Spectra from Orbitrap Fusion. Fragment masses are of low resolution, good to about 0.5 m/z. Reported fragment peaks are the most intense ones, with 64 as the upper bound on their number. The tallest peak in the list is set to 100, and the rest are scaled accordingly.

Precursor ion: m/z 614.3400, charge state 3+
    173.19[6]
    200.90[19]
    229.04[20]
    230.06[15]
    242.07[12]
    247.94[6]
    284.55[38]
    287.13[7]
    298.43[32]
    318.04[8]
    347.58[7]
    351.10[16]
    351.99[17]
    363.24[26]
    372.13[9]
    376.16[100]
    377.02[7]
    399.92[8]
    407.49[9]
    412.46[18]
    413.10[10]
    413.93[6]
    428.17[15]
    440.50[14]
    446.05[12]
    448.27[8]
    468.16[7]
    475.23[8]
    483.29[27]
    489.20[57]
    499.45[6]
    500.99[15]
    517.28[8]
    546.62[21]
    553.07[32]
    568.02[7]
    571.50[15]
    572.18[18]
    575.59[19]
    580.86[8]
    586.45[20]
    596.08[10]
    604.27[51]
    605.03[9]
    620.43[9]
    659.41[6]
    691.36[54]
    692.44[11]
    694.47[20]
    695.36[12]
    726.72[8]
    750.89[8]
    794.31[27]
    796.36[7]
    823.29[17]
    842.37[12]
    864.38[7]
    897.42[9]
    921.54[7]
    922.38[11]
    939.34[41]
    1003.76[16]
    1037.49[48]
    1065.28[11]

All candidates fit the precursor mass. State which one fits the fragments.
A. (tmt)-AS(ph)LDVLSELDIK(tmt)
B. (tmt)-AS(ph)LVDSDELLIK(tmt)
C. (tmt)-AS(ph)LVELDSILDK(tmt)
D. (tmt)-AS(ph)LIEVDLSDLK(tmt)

The answer is D. Ion matches (b and y): 5 for A, 4 for B, 7 for C and 10 for D.

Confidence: 0.99
Peak assignments:
m/z 347.58: b4 2+
m/z 376.16: y1
m/z 377.02: y1 isotope
m/z 468.16: b2
m/z 483.29: b3-H3PO4
m/z 489.20: y2
m/z 553.07: a3
m/z 575.59: b8 2+
m/z 604.27: y3
m/z 691.36: y4
m/z 692.44: y4 isotope
m/z 823.29: b5
m/z 922.38: b6
m/z 939.34: b7-H3PO4
m/z 1037.49: b7